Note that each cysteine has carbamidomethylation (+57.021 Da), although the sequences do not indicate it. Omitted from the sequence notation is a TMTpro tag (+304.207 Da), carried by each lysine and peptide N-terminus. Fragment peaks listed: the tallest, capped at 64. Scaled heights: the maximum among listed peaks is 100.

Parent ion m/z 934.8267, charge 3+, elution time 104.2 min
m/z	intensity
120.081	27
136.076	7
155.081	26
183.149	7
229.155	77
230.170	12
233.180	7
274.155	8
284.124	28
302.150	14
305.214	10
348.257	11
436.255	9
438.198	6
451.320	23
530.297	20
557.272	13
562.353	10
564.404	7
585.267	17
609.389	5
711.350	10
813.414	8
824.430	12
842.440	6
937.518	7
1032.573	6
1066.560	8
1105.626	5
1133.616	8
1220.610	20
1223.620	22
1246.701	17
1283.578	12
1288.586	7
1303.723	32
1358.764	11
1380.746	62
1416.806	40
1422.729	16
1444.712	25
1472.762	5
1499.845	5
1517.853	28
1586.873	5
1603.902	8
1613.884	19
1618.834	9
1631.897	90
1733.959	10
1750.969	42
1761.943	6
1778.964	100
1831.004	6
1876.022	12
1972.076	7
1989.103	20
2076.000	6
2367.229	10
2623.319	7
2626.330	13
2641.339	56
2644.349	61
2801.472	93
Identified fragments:
120.081  imm F
136.076  imm Y
305.214  tag ion
436.255  b1
451.320  y1
564.404  y2
711.350  b4
824.430  b5
937.518  b6
1066.560  b7
1358.764  y9
1444.712  b10
2076.000  b16
2367.229  y18
Proposed peptides: {"MGMSIIEQLDPVSFSNYLK, carrying a sodium ion in place of a proton (+21.982 Da) at an undetermined site": "possible"}
Precursor neutral mass: 2801.458 Da

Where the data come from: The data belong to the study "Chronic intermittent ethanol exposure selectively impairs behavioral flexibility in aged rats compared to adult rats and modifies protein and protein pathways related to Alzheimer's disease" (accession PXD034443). Sample organism: Rattus norvegicus. Recorded for this sample: material: hippocampus; time: aged (70 weeks old at start); tmt mix: ethanol gavage and water gavage rats; fraction: 16. Proteins were cut into peptides with trypsin. Instrument | Q Exactive HF.